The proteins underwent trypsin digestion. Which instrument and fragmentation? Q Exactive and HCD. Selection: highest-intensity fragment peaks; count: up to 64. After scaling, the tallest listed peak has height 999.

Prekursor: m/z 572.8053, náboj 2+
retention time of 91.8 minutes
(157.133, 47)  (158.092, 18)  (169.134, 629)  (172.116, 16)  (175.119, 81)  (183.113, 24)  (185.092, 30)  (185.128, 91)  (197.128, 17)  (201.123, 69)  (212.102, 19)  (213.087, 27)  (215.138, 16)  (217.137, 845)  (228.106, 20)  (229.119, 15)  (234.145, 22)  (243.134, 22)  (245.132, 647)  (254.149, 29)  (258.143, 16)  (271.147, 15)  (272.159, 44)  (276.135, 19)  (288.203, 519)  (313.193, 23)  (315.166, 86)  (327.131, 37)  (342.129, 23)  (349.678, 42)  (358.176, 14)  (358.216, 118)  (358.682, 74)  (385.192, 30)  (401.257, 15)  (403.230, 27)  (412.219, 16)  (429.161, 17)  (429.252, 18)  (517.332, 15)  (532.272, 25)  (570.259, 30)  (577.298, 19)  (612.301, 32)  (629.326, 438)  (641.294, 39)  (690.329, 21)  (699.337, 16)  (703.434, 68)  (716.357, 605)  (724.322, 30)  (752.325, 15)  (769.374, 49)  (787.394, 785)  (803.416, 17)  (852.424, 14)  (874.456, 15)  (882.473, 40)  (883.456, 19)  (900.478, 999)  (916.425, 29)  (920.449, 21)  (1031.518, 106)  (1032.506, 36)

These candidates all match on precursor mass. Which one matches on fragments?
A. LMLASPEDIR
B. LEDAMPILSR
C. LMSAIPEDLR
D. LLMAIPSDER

A. b and y ions matched in the spectrum: 14 for A, 4 for B, 9 for C and 7 for D.

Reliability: 99%
Fragment matches:
* 157.133 = internal LA-CO
* 158.092 = y1-NH3
* 175.119 = y1
* 185.092 = internal SP
* 185.128 = internal LA
* 201.123 = internal DI-CO
* 217.137 = a2
* 229.119 = internal DI
* 245.132 = b2
* 254.149 = internal LAS-H2O
* 272.159 = internal LAS
* 288.203 = y2
* 315.166 = y5²⁺
* 342.129 = internal PED
* 349.678 = y6-H2O²⁺
* 358.216 = b3
* 358.682 = y6²⁺
* 385.192 = y7-H2O²⁺
* 401.257 = a4
* 403.230 = y3
* 429.161 = internal SPED
* 429.252 = b4
* 532.272 = y4
* 612.301 = y5-NH3
* 629.326 = y5
* 699.337 = y6-NH3
* 716.357 = y6
* 787.394 = y7
* 882.473 = y8-H2O
* 883.456 = y8-NH3
* 900.478 = y8
* 1031.518 = y9